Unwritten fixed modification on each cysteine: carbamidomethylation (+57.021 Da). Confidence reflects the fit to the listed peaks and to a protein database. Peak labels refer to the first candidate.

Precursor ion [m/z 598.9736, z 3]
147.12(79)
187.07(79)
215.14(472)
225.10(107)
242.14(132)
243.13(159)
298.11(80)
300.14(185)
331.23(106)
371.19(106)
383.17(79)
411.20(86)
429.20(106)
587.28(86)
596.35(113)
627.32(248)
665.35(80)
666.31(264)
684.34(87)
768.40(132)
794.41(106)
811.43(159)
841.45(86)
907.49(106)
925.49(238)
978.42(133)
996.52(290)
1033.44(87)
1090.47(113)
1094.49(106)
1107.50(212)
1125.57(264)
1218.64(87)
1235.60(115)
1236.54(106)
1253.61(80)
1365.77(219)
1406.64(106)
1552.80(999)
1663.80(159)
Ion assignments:
mz,ion
331.23,y3
596.35,y5
811.43,y7
925.49,y8
996.52,y9
1125.57,y10
1253.61,y11
627.32,y11++
243.13,b2
429.20,b4
794.41,y7-NH3
907.49,y8-H2O
1235.60,y11-H2O
1663.80,y15-H2O
1094.49,b10-H2O
215.14,a2
Candidate: LEGELQEANQSHQALK (0.99)
Theoretical neutral mass: 1793.8908 Da
Mass error: +4.6 ppm
Intensity explained: 43%
Observed mass: 1793.899 Da

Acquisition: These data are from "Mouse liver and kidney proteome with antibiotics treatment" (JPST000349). Source organism: Mus musculus. Digestion: trypsin. Which instrument? TripleTOF 5600.